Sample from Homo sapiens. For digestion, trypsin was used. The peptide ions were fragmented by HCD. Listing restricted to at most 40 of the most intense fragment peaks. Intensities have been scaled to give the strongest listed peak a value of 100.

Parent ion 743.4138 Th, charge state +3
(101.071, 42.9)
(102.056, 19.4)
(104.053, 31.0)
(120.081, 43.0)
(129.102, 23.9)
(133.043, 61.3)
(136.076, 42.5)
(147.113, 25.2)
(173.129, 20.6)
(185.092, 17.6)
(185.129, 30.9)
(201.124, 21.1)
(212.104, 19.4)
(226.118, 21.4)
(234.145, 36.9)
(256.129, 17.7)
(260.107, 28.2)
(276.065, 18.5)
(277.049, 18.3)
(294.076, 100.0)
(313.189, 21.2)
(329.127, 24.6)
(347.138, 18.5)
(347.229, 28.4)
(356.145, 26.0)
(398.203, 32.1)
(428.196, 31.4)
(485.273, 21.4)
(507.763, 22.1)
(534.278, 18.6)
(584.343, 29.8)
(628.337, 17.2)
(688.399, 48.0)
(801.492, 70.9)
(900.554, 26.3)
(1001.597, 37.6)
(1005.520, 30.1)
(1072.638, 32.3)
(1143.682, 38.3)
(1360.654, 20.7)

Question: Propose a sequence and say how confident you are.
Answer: LAQTAVTNNTAAATVLNQVLSK
Conf.: 99%
Could also be: -

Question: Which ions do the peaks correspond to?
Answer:
mz,ion
101.071,imm. Q
129.102,y1-H2O
147.113,y1
185.129,b2
234.145,y2
313.189,b3
347.229,y3
485.273,b5
584.343,b6
688.399,y6
801.492,y7
900.554,y8
1001.597,y9
1072.638,y10
1143.682,y11

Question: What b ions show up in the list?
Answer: b2, b3, b5 and b6.

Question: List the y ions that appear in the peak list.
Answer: y1, y2, y3, y6, y7, y8, y9, y10 and y11.

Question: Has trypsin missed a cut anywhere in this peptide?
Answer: The peptide contains none.